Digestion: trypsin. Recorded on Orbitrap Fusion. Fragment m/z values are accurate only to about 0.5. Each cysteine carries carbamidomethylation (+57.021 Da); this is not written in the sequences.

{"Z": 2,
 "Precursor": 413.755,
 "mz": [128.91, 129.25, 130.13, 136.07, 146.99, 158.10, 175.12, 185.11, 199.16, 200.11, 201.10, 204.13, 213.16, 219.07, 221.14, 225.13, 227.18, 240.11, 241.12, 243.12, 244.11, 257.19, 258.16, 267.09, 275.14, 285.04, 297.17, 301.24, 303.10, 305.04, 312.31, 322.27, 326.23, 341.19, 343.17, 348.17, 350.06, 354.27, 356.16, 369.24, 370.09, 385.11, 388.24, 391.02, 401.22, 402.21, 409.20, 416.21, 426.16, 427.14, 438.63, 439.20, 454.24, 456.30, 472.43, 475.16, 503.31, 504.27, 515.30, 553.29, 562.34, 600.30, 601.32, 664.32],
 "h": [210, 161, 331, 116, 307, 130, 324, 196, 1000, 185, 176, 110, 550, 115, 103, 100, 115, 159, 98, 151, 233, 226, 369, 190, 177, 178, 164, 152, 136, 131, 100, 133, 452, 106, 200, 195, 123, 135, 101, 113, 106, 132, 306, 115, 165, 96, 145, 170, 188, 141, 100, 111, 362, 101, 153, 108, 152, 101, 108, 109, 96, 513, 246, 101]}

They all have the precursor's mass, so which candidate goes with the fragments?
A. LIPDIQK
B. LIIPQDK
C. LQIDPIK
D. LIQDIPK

Answer: A, LIPDIQK. How many b and y ions match? 7 for A, 4 for B, 2 for C and 5 for D.

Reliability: near certain
What each peak is: 146.99 y1; 275.14 y2; 388.24 y3; 503.31 y4; 600.30 y5; 227.18 b2; 439.20 b4; 199.16 a2; 601.32 y5 13C